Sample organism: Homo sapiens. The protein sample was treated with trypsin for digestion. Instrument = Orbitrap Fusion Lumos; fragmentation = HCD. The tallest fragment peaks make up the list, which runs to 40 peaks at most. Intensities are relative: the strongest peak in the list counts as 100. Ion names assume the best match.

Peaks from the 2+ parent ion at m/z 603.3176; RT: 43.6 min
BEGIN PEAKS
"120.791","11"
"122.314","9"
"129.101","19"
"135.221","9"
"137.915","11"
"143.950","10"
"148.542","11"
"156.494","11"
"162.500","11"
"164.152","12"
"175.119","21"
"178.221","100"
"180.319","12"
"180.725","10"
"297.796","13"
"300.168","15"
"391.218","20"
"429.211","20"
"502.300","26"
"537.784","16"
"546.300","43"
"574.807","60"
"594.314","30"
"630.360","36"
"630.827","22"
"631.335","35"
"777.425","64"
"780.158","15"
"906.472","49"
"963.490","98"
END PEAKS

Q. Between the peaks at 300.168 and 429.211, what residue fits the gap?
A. The distance between the peaks is 129.043, which fits the residue mass of glutamate (E), 129.043.

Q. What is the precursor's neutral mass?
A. (m/z − 1.00728) × 2 = 1204.621 Da.

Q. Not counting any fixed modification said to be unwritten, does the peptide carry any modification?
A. Yes, record a diglycine remnant of ubiquitin on K1.

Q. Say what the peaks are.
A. 175.119 (y1); 502.300 (y4); 630.360 (y5); 777.425 (y6); 906.472 (y7); 963.490 (y8); 300.168 (b2); 429.211 (b3); 594.314 (precursor-H2O++)

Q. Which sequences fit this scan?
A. K[GG]GEFQEVVR
Assignment confidence: near certain